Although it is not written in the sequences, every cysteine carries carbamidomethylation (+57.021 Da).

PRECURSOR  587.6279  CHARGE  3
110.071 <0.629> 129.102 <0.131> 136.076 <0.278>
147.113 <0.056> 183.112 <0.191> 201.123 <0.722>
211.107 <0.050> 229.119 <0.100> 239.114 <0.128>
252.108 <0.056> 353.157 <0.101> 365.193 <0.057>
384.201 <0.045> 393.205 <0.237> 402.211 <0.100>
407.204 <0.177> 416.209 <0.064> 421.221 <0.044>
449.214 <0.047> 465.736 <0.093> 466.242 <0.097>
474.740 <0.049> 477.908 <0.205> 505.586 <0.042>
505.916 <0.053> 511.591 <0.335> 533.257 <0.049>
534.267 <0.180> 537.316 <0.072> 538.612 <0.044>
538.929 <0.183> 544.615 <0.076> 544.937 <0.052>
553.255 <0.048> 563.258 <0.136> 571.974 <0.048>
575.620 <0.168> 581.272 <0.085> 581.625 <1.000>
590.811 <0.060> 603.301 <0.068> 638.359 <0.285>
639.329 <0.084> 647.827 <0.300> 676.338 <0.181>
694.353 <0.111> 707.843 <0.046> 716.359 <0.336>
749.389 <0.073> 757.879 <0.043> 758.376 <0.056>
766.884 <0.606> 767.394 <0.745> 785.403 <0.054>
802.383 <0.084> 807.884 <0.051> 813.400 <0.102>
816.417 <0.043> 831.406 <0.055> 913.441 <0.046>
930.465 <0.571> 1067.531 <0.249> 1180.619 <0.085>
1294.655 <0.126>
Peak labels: H immonium at 110.07, y1-18 at 129.10, Y immonium at 136.08, y1 at 147.11, a2 at 201.12, b2-18 at 211.11, b2 at 229.12, internal-TH at 239.11, internal-HN at 252.11, internal-THN at 353.16, internal-HNI at 365.19, y6^2+ at 384.20, b7-18^2+ at 407.20, b7^2+ at 416.21, internal-TYR at 421.22, b4-18 at 449.21, y7^2+ at 465.74, internal-THNI at 466.24, y11^3+ at 477.91, y12^3+ at 511.59, y8^2+ at 534.27, y4 at 537.32, y13^3+ at 544.62, b9-18^2+ at 553.26, b5-18 at 563.26, b5 at 581.27, p-18^3+ at 581.63, y9^2+ at 590.81, y5 at 638.36, y10-17^2+ at 639.33, y10^2+ at 647.83, b6-18 at 676.34, b6 at 694.35, y11-17^2+ at 707.84, y11^2+ at 716.36, y6-18 at 749.39, y12-18^2+ at 757.88, y12-17^2+ at 758.38, y12^2+ at 766.88, y6 at 767.39, b13^2+ at 807.88, b7-18 at 813.40, y13^2+ at 816.42, b7 at 831.41, y7-17 at 913.44, y7 at 930.47, y8 at 1067.53, y9 at 1180.62, y10 at 1294.66
Putative peptide: EVTHNIHYETYRAK
Confidence: firm
Modified residues: none
Calculated monoisotopic mass: 1759.8642 Da
Mass error: -1.3 ppm
Matched intensity: 87%
Backbone bonds with an ion: 11 of 13
Measured neutral mass: 1759.862 Da

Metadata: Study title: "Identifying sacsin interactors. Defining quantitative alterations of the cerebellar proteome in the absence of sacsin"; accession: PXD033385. Species listed for the study: Homo sapiens and Mus musculus. Sample conditions: strain: C57BL/6; material: cerebellum; genotype: wild type; extract: whole tissue lysate (8 M urea); method: Orbitrap Exploris 480. The protease used was trypsin. Fragmentation technique: HCD.